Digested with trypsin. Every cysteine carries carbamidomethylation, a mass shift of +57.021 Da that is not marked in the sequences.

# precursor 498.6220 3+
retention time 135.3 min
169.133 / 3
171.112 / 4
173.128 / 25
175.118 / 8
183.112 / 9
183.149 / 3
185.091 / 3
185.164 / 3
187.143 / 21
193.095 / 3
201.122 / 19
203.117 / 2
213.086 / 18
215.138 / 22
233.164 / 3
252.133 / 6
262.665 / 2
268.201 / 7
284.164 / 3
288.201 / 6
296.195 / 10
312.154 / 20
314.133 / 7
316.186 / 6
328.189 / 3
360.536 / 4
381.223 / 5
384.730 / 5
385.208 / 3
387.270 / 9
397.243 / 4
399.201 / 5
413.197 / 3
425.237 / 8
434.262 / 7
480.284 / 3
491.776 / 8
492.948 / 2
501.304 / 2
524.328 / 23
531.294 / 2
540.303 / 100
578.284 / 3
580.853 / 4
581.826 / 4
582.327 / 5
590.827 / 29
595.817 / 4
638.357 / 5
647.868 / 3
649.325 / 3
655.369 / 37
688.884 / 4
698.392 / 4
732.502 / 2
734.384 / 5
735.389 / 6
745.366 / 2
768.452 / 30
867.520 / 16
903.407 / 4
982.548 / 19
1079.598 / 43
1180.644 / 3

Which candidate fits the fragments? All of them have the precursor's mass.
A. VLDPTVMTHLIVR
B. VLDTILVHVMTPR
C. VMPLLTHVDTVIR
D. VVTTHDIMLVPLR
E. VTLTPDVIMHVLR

Option E, VTLTPDVIMHVLR. The matched b and y ions number 4 for A, 2 for B, 3 for C, 2 for D and 18 for E.

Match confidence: 99%
Ions assigned: y_1 = 175.12 | y_2 = 288.20 | y_3 = 387.27 | y_4 = 524.33 | y_4++ = 262.67 | y_5 = 655.37 | y_5++ = 328.19 | y_6 = 768.45 | y_6++ = 384.73 | y_7 = 867.52 | y_7++ = 434.26 | y_8 = 982.55 | y_8++ = 491.78 | y_9 = 1079.60 | y_9++ = 540.30 | y_10 = 1180.64 | y_10++ = 590.83 | b_2 = 201.12 | y_9-H2O++ = 531.29 | y_10-H2O++ = 581.83 | y_11-H2O++ = 638.36 | y_12-H2O++ = 688.88 | b_2-H2O = 183.11 | b_3-H2O = 296.20 | b_4-H2O = 397.24 | a_2 = 173.13 | precursor-NH3+++ = 492.95 | internal PD-CO = 185.09 | internal TL-CO = 187.14 | internal PD = 213.09 | internal TL = 215.14 | internal PDV = 312.15 | internal TPD = 314.13 | internal TLT = 316.19 | internal PDVI = 425.24 | y_10-H2O++ isotope = 582.33